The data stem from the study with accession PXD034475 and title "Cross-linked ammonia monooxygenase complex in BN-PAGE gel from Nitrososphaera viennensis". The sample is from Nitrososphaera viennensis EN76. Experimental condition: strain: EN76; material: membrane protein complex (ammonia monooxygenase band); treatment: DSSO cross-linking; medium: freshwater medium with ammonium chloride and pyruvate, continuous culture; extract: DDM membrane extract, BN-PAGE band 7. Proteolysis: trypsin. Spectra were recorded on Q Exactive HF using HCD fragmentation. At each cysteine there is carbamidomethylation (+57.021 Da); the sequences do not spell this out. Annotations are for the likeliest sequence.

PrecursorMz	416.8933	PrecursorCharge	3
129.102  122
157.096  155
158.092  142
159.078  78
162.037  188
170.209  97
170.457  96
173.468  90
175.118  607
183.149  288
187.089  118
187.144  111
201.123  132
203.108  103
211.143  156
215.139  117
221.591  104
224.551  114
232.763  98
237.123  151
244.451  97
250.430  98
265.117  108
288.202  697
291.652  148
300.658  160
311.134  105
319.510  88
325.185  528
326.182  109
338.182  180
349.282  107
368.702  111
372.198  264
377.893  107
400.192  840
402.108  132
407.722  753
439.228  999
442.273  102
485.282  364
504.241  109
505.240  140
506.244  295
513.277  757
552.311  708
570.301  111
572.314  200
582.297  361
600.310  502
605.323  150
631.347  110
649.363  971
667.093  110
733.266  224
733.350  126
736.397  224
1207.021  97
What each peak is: 175.12 is y1 +R, 338.18 is y2 +Y, 439.23 is y3 +T, 552.31 is y4 +I, 649.36 is y5 +P, 325.19 is y5^2+, 736.40 is y6 +S, 368.70 is y6^2+, 400.19 is b4, 513.28 is b5 +I, 600.31 is b6 +S, 300.66 is b6^2+, 158.09 is y1-NH3, 631.35 is y5-H2O, 582.30 is b6-H2O, 291.65 is b6-H2O^2+, 372.20 is a4, 485.28 is a5, 572.31 is a6, 183.15 is int PI-CO, 187.14 is int IT-CO, 201.12 is int IS, 211.14 is int PI, 215.14 is int IT, 237.12 is int TY-CO, 265.12 is int TY
Potential peptides:
#1 RDGAISPITYR (high, 99%)
Mods: none; Theoretical neutral mass: 1247.6622 Da; Mass error: -3.3 ppm; Protein match: DNA 3'-5' helicase (uvrD, A0A060HEP5); Position in protein: 408-418; Observed mass: 1247.658 Da; Order taken from the database: R1-A4